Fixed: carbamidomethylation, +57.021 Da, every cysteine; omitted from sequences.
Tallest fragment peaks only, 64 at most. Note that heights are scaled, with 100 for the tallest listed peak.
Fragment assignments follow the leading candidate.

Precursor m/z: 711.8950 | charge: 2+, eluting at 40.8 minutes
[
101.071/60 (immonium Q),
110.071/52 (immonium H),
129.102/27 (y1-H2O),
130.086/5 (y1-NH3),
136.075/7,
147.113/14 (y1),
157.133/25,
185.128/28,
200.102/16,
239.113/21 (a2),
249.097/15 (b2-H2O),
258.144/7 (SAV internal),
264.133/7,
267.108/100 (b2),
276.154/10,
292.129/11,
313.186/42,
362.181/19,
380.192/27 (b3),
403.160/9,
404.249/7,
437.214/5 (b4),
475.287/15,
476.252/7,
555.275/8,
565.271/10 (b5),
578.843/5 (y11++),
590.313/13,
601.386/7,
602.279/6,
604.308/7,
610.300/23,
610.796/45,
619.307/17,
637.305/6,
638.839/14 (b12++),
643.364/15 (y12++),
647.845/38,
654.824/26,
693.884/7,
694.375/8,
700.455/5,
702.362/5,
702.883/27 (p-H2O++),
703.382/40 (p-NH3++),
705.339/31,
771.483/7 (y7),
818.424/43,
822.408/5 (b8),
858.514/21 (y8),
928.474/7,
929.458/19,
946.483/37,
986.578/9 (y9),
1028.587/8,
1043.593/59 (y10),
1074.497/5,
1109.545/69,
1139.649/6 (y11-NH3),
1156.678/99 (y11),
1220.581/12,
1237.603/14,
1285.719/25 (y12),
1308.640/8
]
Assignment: HEIGQSAVNALRK
Confidence: almost certain, 99%
PTMs: none
Formula: C60H103N21O19
Theoretical neutral mass: 1421.7739 Da
Precursor error: +1.1 ppm
Explained intensity: 50%
Stretches of unproven order: A7-V8, N9-R12
Another precursor seems to contribute: IAQYQLDDAKEK/2 at m/z 711.37, with b2 185.13, y2 276.15, b3 313.19, y3 404.25, y4 475.29, b4 476.25, y5 590.31, b5 604.31, y6 705.34, y7 818.42, y8 946.48, y9 1109.55, y10 1237.60, y11 1308.64

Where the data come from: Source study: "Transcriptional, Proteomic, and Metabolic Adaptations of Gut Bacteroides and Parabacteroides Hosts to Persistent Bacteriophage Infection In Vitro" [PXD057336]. Cleavage enzyme: trypsin. MS instrument: Orbitrap Exploris 480 | fragmentation: HCD.